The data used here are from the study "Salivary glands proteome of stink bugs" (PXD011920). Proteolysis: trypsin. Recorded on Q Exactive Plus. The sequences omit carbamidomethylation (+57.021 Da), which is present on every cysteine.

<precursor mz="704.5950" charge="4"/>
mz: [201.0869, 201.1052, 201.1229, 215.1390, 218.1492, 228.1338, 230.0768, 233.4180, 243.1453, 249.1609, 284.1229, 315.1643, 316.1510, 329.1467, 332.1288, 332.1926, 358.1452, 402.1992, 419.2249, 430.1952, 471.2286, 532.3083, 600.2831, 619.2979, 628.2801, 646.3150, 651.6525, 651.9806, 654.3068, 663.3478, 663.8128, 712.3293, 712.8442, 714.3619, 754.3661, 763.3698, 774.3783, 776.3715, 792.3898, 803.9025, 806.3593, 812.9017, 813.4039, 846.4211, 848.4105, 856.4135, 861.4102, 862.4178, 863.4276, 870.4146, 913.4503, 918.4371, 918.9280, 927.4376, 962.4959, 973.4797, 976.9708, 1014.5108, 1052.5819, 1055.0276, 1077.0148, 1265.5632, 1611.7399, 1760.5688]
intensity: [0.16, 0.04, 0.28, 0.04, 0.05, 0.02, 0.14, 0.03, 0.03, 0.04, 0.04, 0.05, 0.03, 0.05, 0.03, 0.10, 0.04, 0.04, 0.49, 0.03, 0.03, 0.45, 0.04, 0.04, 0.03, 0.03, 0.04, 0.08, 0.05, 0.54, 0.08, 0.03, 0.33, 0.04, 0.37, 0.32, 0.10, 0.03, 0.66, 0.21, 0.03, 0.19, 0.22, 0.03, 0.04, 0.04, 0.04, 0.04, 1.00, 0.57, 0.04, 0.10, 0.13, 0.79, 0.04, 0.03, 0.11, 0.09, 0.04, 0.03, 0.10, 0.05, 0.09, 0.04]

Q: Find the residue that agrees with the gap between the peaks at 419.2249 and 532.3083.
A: The interval measures 113.0834 and matches leucine or isoleucine (L/I), residue mass 113.0841.

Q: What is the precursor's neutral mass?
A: Result 2814.351 Da; calc: (m/z − 1.00728) × 4.

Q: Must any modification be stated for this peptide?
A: No, none.

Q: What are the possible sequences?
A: GGKPMEITGTHTEVSVDNVAEMISNAK
Estimated confidence: very strong, 99%
Competing matches: none

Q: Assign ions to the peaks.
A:
mz,ion
201.0869,internal AE
201.1229,y2-NH3
215.1390,internal IT
218.1492,y2
230.0768,internal DN
243.1453,b3
315.1643,y3-NH3
316.1510,internal EVS
329.1467,internal VDN
332.1288,internal AEM
332.1926,y3
358.1452,internal PME
402.1992,y4-NH3
419.2249,y4
471.2286,internal PMEI
532.3083,y5
600.2831,b6
651.6525,b19 3+
663.3478,y6
754.3661,b15-H2O 2+
763.3698,b15 2+
774.3783,y7-H2O
792.3898,y7
803.9025,b16-H2O 2+
812.9017,b16 2+
813.4039,b16 2+ 13C
861.4102,b17-H2O 2+
863.4276,y8
870.4146,b17 2+
918.4371,b18-H2O 2+
918.9280,b18-NH3 2+
927.4376,b18 2+
962.4959,y9
976.9708,b19 2+
1077.0148,b21 2+

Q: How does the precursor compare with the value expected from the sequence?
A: Error in ppm: -0.7 (calculated m/z 704.5955).

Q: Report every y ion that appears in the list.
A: y2, y3, y4, y5, y6, y7, y8 and y9.